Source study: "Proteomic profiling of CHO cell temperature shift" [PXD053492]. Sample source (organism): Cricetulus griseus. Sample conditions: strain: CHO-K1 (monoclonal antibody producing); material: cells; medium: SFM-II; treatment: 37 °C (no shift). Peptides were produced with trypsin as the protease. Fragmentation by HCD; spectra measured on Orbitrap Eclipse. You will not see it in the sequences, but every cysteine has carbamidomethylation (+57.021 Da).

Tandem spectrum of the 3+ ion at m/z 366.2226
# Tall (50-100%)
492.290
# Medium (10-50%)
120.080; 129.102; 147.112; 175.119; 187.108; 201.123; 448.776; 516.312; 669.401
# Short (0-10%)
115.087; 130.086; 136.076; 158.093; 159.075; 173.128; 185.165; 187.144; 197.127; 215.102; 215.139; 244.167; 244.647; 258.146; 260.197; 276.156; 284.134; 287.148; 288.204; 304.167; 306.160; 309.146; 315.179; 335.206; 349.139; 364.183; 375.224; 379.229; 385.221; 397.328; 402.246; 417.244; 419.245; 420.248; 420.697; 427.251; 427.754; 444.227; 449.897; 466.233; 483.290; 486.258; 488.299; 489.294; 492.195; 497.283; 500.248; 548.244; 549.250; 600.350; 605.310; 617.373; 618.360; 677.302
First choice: LSARPGIGGIR (firm, 99%)
Mods: none
Chemical formula: C47H85N17O13
Error: -4.8 ppm
Explained intensity: 46%
Precursor neutral mass: 1095.646 Da
Labelled peaks:
- 492.290: y10²⁺
- 448.776: y9²⁺
- 175.119: y1
- 201.123: b2
- 669.401: y7
- 173.128: a2
- 288.204: y2
- 335.206: y7²⁺
- 315.179: internal-SAR
- 402.246: y4
- 244.167: a3
- 158.093: y1-NH3
- 385.221: y4-NH3
- 159.075: internal-SA
- 483.290: y10-H2O²⁺